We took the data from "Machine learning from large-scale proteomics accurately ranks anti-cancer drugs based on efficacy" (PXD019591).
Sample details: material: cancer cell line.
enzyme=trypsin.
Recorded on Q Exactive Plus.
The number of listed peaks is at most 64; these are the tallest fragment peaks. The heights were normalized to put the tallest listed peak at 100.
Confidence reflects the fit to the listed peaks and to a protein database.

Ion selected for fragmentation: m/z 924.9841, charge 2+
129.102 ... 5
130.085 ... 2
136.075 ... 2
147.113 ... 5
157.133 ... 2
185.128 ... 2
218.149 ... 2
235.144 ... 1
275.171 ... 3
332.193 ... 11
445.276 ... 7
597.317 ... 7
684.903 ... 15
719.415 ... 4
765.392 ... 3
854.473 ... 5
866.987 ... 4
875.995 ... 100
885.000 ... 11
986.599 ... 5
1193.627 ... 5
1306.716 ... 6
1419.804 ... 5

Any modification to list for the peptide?
Yes, it has phosphorylation on S4.

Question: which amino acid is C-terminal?
Lysine, K.

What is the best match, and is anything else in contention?
ALES[Phospho]PERPFLAILGGAK
Assignment confidence: 0.99

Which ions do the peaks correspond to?
129.102 → y1-H2O
130.085 → y1-NH3
147.113 → y1
157.133 → a2
185.128 → b2
218.149 → y2
275.171 → y3
332.193 → y4
445.276 → y5
597.317 → b11-H3PO4^2
684.903 → y13^2
719.415 → y14-H3PO4^2
765.392 → b7-H3PO4
875.995 → parent-H3PO4^2
986.599 → y10
1193.627 → b11-H3PO4
1306.716 → b12-H3PO4
1419.804 → b13-H3PO4